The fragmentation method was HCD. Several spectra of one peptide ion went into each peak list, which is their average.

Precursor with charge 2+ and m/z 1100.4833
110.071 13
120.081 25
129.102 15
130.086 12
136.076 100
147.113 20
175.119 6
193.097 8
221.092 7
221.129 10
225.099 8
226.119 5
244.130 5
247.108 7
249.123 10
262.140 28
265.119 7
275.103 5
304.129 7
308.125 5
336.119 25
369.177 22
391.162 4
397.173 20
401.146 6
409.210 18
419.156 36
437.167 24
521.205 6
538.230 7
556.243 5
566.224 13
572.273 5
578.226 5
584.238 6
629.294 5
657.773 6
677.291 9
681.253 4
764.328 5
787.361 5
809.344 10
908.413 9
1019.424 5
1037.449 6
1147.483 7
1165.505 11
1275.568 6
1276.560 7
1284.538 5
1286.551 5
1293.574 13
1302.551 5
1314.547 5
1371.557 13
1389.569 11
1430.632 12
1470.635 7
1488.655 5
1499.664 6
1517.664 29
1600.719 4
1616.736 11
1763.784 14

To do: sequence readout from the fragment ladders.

The uncharged mass of the precursor at m/z 1100.4833 (2+) is 2198.952 Da.

y ions read from the C-terminal end; the starting point is water plus a proton (19.018):
y1 147.113: +128.095 = K
y2 262.140: +115.027 = D
y3 409.210: +147.070 = F
y4 572.273: +163.063 = Y
y5 629.294: +57.021 = G
y7 787.361: +158.067 = a gap that may be A + S, or G + T (this step gives no order)
y9 1037.449: +250.088 = a gap that may be C + F, or S + Y (this step gives no order)
y10 1165.505: +128.056 = Q
y11 1293.574: +128.069 = Q
y12 1430.632: +137.058 = H
y13 1517.664: +87.032 = S
y14 1616.736: +99.072 = V
Difference between MH+ and the last y ion: 583.22 = a gap, not read here

Start at 1.007 (a proton) and follow the b series from the N-terminus:
b 336.119: +335.112 = a gap, not read here
b 437.167: +101.048 = T
b 584.238: +147.071 = F
b 1314.547: +730.309 = a gap, not read here
b 1470.635: +156.088 = a gap that may be R, or G + V (this step gives no order)

From b 1314.547, y 1037.449 and the neutral mass: 151.03 = E(+21.98)
From b 1314.547, y 787.361 and the neutral mass: 99.06 = V
From b 1470.635, y 787.361 and the neutral mass: 57.03 = G
From b 1470.635, y 629.294 and the neutral mass: 101.04 = T

These steps get as far as [335.112]TFVSHQQE[+21.9819]VGTGYFDK, leaving the gaps open.

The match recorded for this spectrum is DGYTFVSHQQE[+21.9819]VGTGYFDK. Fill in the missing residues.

- DGY: calculated 335.112, observed 335.112
Total: 2198.952 Da calculated, 2198.952 Da from the precursor.

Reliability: 99%
Annotation: 110.071 Imm-H | 120.081 Imm-F | 129.102 y1-H2O+ | 130.086 y1-NH3+ | 136.076 Imm-Y | 147.113 y1+ | 193.097 int. GY-CO | 221.092 int. GY | 221.129 int. TF-CO | 225.099 int. SH | 244.130 y2-H2O+ | 247.108 int. YT-H2O | 249.123 int. TF | 262.140 y2+ | 265.119 int. YT | 308.125 a3+ | 336.119 b3+ | 409.210 y3+ | 419.156 b4-H2O+ | 437.167 b4+ | 556.243 a5+ | 566.224 b5-H2O+ | 572.273 y4+ | 584.238 b5+ | 629.294 y5+ | 657.773 b11++ | 787.361 y7+ | 1037.449 y9+ | 1165.505 y10+ | 1275.568 y11-H2O+ | 1276.560 y11-NH3+ | 1286.551 a11+ | 1293.574 y11+ | 1314.547 b11+ | 1430.632 y12+ | 1470.635 b13+ | 1499.664 y13-H2O+ | 1517.664 y13+ | 1616.736 y14+ | 1763.784 y15+